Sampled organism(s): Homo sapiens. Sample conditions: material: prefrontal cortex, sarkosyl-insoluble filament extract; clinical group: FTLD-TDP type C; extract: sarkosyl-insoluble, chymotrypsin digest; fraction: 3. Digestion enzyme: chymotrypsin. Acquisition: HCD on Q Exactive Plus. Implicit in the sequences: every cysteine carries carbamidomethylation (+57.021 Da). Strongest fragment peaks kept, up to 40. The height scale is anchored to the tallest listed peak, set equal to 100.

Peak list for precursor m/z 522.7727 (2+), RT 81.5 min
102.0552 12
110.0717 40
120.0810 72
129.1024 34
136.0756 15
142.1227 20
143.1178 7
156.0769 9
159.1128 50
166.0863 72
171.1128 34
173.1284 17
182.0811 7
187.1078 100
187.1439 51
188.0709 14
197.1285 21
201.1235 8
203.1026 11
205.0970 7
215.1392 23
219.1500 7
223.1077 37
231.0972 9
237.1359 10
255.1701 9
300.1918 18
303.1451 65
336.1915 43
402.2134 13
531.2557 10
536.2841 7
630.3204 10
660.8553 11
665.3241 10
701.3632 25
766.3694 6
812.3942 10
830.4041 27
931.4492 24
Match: ITEGLEVHF - 99%
PTMs: none
Calculated monoisotopic mass: 1043.5288 Da
Error: +2.0 ppm
Share of listed intensity explained: 55%
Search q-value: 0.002
Protein: Lon protease homolog, mitochondrial (LONP1, P36776)
Residues: 927-935
Organism: Homo sapiens
Fragment annotation: 102.06 (immonium E); 110.07 (immonium H); 120.08 (immonium F); 143.12 (GL-CO internal); 166.09 (y1); 171.11 (GL internal); 187.14 (a2); 197.13 (b2-H2O); 203.10 (TE-CO internal); 215.14 (b2); 231.10 (TE internal); 237.14 (VH internal); 303.15 (y2); 402.21 (y3); 531.26 (y4); 701.36 (y6); 812.39 (y7-H2O); 830.40 (y7); 931.45 (y8)